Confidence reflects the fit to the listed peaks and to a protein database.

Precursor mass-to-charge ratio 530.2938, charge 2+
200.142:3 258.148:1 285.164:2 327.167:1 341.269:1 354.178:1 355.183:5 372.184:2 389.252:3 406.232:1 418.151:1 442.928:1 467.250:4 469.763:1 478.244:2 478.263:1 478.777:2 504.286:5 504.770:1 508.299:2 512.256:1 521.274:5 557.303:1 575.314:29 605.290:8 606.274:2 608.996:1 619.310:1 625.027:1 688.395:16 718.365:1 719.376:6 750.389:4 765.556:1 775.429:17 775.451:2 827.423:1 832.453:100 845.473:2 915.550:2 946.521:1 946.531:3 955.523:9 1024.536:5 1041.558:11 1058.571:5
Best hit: NLGSIADLTR, 99%
Theoretical neutral mass: 1058.5720 Da | Backbone bonds with an ion: 6 of 9 | Residues the ladder does not order: N1-L2, L8-R10
Assigned peaks: y8 = 832.453; y5 = 575.314; y7 = 775.429; y6 = 688.395; y4 = 504.286; a2 = 200.142; y3 = 389.252; b4 = 372.184; y5-H2O = 557.303; b4-H2O = 354.178

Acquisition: The digestion used trypsin. Run on timsTOF Pro.